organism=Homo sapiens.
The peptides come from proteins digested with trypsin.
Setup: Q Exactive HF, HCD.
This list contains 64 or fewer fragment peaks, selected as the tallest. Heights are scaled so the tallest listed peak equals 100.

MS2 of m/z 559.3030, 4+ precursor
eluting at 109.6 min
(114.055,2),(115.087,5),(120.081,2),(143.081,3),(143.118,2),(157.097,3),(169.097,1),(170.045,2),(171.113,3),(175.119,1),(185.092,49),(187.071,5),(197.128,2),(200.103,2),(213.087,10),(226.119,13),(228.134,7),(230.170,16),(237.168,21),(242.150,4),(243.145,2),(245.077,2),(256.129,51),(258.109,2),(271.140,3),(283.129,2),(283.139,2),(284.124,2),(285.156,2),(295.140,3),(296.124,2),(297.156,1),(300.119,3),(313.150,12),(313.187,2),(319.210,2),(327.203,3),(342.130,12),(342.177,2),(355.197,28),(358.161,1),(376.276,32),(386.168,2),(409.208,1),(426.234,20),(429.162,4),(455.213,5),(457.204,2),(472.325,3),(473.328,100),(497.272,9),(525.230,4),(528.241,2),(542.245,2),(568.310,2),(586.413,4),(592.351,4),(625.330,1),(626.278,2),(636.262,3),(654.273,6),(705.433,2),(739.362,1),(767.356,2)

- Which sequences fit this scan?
    [+42.0106]-AAAVAAAGAGEPQSPDELLPK[+229.1629] | confident

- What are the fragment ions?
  {"y1": 376.276, "y2": 473.328, "y2^2": 237.168, "y3": 586.413, "b1": 114.055, "b2": 185.092, "b3": 256.129, "b4": 355.197, "b5": 426.234, "b6": 497.272, "b7": 568.310, "b8": 625.330, "a2": 157.097, "a3": 228.134, "a4": 327.203, "internal AA-CO": 115.087, "internal AA": 143.081, "internal AV-CO": 143.118, "internal AV": 171.113, "internal GE": 187.071, "internal AAG": 200.103, "internal PD": 213.087, "internal PQ": 226.119, "internal AAV": 242.150, "internal DE": 245.077, "internal AGE": 258.109, "internal AAAG": 271.140, "internal GEP": 284.124, "internal PQS-H2O": 295.140, "internal SPD": 300.119, "internal PQS": 313.150, "internal AAVA": 313.187, "internal PDE": 342.130, "internal DEL": 358.161, "internal SPDE": 429.162, "internal PDEL": 455.213, "internal PQSPD": 525.230, "internal PQSPDE": 654.273, "intact tag": 230.170}

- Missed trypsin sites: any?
  No, none.

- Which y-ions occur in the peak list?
  y1, y2 and y3.

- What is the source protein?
  Mitochondrial import receptor subunit TOM22 homolog (TOMM22, Q9NS69), residues 2 to 22.